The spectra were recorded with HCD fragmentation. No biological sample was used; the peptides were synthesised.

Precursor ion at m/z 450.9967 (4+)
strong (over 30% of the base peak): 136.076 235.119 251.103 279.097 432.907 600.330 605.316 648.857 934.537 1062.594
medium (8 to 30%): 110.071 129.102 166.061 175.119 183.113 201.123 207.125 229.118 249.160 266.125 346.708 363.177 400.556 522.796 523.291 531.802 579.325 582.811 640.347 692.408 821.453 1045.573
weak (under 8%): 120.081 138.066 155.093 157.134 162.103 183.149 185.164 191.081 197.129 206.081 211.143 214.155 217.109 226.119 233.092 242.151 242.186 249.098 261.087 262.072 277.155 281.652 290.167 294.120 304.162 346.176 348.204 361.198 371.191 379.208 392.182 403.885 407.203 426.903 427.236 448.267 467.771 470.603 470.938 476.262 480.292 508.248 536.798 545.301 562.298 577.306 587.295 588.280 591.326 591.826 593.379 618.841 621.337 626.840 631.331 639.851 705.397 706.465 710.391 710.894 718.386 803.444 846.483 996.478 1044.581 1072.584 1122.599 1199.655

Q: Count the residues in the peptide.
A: A total of 14 residues.

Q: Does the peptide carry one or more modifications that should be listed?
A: Modifications to report: none.

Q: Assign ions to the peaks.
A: y1 +R (175.119), y2 +E (304.162), y3 2+ +F (226.119), y4 +K (579.325), y4 2+ (290.167), y5 +L (692.408), y5 2+ (346.708), y6 +E (821.453), y7 +L (934.537), y7 2+ (467.771), y8 +Q (1062.594), y8 2+ (531.802), y9 +H (1199.655), y9 2+ (600.330), y9 3+ (400.556), y10 2+ +P (648.857), y10 3+ (432.907), y11 2+ +I (705.397), y11 3+ (470.603), b2 +LD (229.118), b3 +Y (392.182), y4-NH3 (562.298), y4-NH3 2+ (281.652), y6-H2O (803.444), y8-H2O (1044.581), y8-NH3 (1045.573), y8-H2O 2+ (522.796), y8-NH3 2+ (523.291), y9-H2O 2+ (591.326), y10-H2O 2+ (639.851), y10-NH3 2+ (640.347), a2 (201.123), internal IP-CO (183.149), internal PH-CO (207.125), internal IP (211.143), internal QL-CO (214.155), internal PH (235.119), internal QL (242.151), internal LK (242.186), internal YI-CO (249.160), internal DY-CO (251.103), internal HQ (266.125), internal YI (277.155), internal DY (279.097), internal IPH (348.204), internal PHQ (363.177), internal QLE (371.191), internal HQL (379.208), internal IPHQ (476.262), internal HQLE (508.248), internal PHQLEL (718.386), imm(H) (110.071), imm(F) (120.081), imm(Y) (136.076), y11 3+ isotope (470.938), y9-H2O 2+ isotope (591.826)

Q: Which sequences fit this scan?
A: LDYIPHQLELKFER
Confidence: confident

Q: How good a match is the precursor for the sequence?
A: Referenced to the computed m/z of 450.9965, the error is +0.4 ppm.

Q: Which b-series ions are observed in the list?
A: b2 and b3.

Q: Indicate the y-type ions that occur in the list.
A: y1, y2, y3, y4, y5, y6, y7, y8, y9, y10 and y11.